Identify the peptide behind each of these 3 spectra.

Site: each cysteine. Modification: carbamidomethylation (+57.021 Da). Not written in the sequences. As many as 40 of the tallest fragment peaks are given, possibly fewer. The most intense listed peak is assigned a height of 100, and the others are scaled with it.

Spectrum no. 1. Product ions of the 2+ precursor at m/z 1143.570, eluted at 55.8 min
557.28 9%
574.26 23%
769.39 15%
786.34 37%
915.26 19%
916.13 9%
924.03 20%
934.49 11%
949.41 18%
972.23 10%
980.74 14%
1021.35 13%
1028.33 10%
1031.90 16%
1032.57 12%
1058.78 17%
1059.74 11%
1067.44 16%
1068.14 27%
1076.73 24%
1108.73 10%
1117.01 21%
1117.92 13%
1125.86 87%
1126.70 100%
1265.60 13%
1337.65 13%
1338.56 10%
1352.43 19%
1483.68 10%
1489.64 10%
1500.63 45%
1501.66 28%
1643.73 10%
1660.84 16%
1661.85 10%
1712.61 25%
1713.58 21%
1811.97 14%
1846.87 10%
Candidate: NVIIWGNHSSTQYPDVNHAK[+6.0201]
Estimated probability: 0.99
Elemental formula: C95[13C]6H150N30O31 | Calculated monoisotopic mass: 2285.1285 Da | Taxon: Mus musculus | Measured neutral mass: 2285.125 Da
Fragment ions: 574.26 -> y5, 786.34 -> y7 +PD, 949.41 -> y8 +Y, 1265.60 -> y11 +STQ, 1352.43 -> y12 +S, 1489.64 -> y13 +H, 1660.84 -> y15 +GN, 1846.87 -> y16 +W, 924.03 -> y16^2+, 980.74 -> y17^2+ +I, 934.49 -> b8, 1021.35 -> b9 +S, 1108.73 -> b10 +S, 1337.65 -> b12 +TQ, 1500.63 -> b13 +Y, 1712.61 -> b15 +PD, 1811.97 -> b16 +V, 1031.90 -> b18^2+ +NH, 1067.44 -> b19^2+ +A, 557.28 -> y5-17, 1643.73 -> y15-17, 1483.68 -> b13-17, 769.39 -> a7 or y7-17, 1338.56 -> b12 isotope, 1501.66 -> b13 isotope, 1661.85 -> y15 isotope, 1713.58 -> b15 isotope

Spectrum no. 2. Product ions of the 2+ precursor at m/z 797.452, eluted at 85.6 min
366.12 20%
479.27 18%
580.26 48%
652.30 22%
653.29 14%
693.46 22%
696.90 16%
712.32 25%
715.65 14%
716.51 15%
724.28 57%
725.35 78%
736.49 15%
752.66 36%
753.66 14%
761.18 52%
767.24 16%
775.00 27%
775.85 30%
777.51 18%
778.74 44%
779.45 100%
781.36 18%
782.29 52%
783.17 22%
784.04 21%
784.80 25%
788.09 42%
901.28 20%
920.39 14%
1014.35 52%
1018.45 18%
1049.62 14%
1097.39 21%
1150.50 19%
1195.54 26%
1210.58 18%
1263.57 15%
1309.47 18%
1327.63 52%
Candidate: VACITEQVLTLVNK[+6.0201]
Estimated probability: 0.99
Elemental formula: C63[13C]6H122N18O22S | Calculated monoisotopic mass: 1592.8903 Da | Taxon: Mus musculus | Measured neutral mass: 1592.889 Da
Fragment ions: 366.12 -> y3 +VNK[+6.0201], 479.27 -> y4 +L, 580.26 -> y5 +T, 693.46 -> y6 +L, 920.39 -> y8 +QV, 1049.62 -> y9 +E, 1150.50 -> y10 +T, 1263.57 -> y11 +I, 712.32 -> y12^2+ +C, 901.28 -> b8, 1014.35 -> b9 +L, 1327.63 -> b12 +TLV, 1097.39 -> b10-18, 1210.58 -> b11-18, 788.09 -> prec-18^2+

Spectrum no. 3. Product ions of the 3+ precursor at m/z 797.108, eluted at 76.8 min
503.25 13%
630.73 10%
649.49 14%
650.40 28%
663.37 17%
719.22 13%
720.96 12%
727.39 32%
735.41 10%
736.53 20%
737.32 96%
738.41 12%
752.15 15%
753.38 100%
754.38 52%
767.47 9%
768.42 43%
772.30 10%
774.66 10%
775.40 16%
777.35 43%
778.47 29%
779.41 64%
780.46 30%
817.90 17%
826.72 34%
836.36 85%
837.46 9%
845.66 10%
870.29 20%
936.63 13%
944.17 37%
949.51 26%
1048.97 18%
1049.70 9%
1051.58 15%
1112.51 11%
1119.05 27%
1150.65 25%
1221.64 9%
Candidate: ASK[+6.0201]PLPPAPAPDEYLVSPITGEK[+6.0201]
Estimated probability: 0.90
Elemental formula: C97[13C]12H173N25O34 | Calculated monoisotopic mass: 2388.2979 Da | Taxon: Mus musculus | Measured neutral mass: 2388.302 Da
Fragment ions: 650.40 -> y6, 737.32 -> y7 +S, 836.36 -> y8 +V, 949.51 -> y9 +L, 1112.51 -> y10 +Y, 727.39 -> y13^2+ +PDE, 944.17 -> y18^2+, 1048.97 -> y20^2+ +PL, 503.25 -> b5, 768.42 -> b8 +PPA, 936.63 -> b10 +PA, 720.96 -> b14^2+, 777.35 -> b15^2+ +L, 826.72 -> b16^2+ +V, 870.29 -> b17^2+ +S, 1119.05 -> b22^2+, 1150.65 -> y22-18^2+, 817.90 -> b16-18^2+, 738.41 -> y7 isotope, 837.46 -> y8 isotope

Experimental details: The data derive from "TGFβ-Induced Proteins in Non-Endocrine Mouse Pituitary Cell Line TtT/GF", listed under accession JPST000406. The sample was taken from Mus musculus. The digest was prepared with trypsin. MS/MS acquired on LTQ Orbitrap. Fragments were measured at unit resolution, so match them within 0.5 m/z.